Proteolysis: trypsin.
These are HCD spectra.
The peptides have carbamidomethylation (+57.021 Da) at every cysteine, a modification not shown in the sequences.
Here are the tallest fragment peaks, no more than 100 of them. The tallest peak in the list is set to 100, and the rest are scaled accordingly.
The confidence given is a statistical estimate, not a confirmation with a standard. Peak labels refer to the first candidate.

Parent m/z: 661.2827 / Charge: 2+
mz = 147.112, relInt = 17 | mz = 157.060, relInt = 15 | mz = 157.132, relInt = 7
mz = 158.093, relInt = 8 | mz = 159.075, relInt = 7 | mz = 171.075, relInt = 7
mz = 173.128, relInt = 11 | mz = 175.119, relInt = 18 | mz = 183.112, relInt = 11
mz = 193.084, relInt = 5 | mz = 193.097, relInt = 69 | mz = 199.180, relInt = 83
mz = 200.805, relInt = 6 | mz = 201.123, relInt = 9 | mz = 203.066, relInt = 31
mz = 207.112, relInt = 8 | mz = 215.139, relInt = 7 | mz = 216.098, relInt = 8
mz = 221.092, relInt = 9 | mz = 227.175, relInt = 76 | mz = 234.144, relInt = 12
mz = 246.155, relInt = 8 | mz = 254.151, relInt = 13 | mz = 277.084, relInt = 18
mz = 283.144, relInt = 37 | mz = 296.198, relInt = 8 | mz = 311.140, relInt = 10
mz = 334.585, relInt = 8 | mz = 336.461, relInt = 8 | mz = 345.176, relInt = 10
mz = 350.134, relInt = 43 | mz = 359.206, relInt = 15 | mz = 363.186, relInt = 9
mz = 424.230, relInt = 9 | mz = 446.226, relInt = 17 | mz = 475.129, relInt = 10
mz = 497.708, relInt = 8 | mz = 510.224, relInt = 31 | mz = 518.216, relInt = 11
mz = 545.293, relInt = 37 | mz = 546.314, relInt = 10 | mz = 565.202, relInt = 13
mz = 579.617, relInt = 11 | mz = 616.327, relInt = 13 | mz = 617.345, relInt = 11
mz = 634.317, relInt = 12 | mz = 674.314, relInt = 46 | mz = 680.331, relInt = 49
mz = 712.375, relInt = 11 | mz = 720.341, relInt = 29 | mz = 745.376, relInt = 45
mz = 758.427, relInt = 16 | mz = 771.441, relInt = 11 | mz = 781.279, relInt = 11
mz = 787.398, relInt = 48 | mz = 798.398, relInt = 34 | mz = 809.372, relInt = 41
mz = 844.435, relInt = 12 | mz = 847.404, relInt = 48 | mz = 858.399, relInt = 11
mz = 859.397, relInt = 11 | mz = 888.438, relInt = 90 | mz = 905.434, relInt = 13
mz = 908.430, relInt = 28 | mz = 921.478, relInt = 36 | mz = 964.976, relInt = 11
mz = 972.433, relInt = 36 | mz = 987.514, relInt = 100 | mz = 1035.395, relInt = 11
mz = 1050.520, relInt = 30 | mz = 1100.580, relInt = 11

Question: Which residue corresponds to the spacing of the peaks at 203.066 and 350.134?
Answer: That is a gap of 147.068, so it matches phenylalanine (F) (residue mass 147.068).

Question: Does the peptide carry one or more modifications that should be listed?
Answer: Yes, it carries oxidation on M8.

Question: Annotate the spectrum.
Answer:
- y1, 147.112
- y2, 234.144
- y3, 363.186
- y4, 510.224
- y6, 680.331
- y7, 809.372
- y8, 972.433
- b2, 203.066
- b3, 350.134
- y3-H2O, 345.176
- y4-CH4SO, 446.226
- y5-CH4SO, 545.293
- y6-CH4SO, 616.327
- y7-CH4SO, 745.376
- y8-CH4SO, 908.430

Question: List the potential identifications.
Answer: SDFYEAVM(ox)ESK, secure, 99%

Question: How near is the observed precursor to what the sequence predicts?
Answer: Theoretical m/z 661.2845; mass error -2.7 ppm.